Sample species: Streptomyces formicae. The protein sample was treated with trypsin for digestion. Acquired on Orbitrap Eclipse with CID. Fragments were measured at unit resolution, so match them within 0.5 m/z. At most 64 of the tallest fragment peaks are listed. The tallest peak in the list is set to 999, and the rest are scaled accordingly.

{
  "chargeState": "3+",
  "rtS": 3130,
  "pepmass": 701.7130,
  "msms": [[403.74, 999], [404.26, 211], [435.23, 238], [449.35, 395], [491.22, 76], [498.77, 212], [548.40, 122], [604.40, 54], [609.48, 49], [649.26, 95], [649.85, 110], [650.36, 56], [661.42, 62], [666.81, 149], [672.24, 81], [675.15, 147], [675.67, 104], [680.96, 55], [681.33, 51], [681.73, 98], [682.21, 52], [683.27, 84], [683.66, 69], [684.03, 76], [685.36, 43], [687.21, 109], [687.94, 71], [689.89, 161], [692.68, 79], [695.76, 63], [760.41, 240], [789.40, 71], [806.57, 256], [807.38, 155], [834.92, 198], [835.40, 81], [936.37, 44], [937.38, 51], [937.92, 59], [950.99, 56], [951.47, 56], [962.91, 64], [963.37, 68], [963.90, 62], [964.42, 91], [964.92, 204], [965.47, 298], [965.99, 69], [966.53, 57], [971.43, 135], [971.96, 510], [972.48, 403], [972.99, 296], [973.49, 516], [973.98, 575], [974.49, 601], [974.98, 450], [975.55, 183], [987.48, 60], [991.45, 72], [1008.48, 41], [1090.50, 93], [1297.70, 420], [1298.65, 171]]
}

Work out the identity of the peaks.
m/z 435.23: y3
m/z 806.57: y7
m/z 403.74: y7 2+
m/z 1008.48: y9
m/z 672.24: y12 2+
m/z 491.22: b2
m/z 604.40: b3
m/z 661.42: b4
m/z 760.41: b5
m/z 449.35: b6 2+
m/z 498.77: b7 2+
m/z 548.40: b8 2+
m/z 1297.70: b10
m/z 649.85: b10 2+
m/z 834.92: b14 2+
m/z 965.47: b16 2+
m/z 789.40: y7-NH3
m/z 991.45: y9-NH3
m/z 1090.50: y10-NH3
m/z 695.76: parent-H2O 3+
m/z 807.38: y7 iso1
m/z 1298.65: b10 iso1

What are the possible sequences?
(tmtpro)-GELGVHVVSDGGTRPYR
Confidence: very strong

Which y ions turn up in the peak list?
y3, y7, y9 and y12.

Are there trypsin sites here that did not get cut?
No missed sites.